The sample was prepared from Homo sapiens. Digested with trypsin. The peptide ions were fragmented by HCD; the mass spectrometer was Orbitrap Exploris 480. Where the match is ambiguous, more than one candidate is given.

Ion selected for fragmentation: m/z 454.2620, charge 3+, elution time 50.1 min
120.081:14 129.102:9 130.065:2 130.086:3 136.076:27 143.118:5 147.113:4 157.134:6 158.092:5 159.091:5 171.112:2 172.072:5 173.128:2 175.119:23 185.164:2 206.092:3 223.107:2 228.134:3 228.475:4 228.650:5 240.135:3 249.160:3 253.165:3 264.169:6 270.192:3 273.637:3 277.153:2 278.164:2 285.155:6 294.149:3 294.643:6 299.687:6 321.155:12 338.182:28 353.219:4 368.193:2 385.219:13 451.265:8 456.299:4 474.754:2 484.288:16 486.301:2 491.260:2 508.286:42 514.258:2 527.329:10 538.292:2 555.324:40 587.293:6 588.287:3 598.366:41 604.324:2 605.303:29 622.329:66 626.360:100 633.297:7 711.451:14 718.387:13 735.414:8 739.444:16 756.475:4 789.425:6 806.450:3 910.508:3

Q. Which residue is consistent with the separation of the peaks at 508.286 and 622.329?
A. The gap is 114.043, which matches asparagine (N), residue mass 114.043.

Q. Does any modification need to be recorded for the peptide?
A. No, none to report.

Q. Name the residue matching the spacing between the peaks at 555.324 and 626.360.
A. The spacing comes out at 71.036. That corresponds to alanine (A), residue mass 71.037.

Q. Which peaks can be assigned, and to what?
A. 175.119 y1 +R, 338.182 y2 +Y, 451.265 y3 +L, 508.286 y4 +G, 622.329 y5 +N, 735.414 y6 +L, 806.450 y7 +A, 270.192 b2 +LR, 385.219 b3 +D, 484.288 b4 +V, 555.324 b5 +A, 278.164 b5 2+, 626.360 b6 +A, 739.444 b7 +L, 910.508 b9 +NG, 158.092 y1-NH3, 321.155 y2-NH3, 491.260 y4-NH3, 605.303 y5-NH3, 718.387 y6-NH3, 789.425 y7-NH3, 253.165 b2-NH3, 368.193 b3-NH3, 538.292 b5-NH3, 527.329 a5, 598.366 a6, 711.451 a7, 143.118 internal VA-CO, 171.112 internal VA, 172.072 internal NG, 228.134 internal LN, 249.160 internal LY-CO, 277.153 internal LY, 285.155 internal LNG, 136.076 immonium Y

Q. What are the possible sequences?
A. LRDVAALNGLYR
Match probability: 99%

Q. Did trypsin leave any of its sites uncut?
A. The count is 1, after R2.